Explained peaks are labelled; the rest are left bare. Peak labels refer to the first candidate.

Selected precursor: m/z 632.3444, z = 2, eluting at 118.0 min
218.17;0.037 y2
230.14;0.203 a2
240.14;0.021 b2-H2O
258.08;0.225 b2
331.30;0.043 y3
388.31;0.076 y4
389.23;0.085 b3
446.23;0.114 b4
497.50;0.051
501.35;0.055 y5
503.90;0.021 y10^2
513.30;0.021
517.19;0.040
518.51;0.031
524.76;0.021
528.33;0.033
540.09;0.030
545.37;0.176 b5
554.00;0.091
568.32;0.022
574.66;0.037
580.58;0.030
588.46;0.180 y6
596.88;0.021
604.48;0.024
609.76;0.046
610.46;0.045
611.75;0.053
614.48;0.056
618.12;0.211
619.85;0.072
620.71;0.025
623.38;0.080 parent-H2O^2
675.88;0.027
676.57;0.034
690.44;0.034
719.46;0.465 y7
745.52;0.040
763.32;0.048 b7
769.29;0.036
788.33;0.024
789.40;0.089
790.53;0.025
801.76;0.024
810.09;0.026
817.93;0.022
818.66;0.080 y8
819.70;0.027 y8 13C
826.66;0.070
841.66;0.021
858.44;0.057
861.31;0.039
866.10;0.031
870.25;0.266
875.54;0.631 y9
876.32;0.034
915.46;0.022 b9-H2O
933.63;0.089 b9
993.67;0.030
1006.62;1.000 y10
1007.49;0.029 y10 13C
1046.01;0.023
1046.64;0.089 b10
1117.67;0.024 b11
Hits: {"[+57.0215]-SIMGVMSLGIAK": "60%", "other": "40%"}

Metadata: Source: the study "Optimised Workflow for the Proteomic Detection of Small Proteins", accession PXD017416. Organism(s): Bacillus subtilis subsp. subtilis str. 168. Sample conditions: strain: 168 trp+; material: cells; extract: Lys-C digest; method: LTQ Orbitrap Elite, CID. Fragment ions were generated by CID. Fragment masses are of low resolution, good to about 0.5 m/z.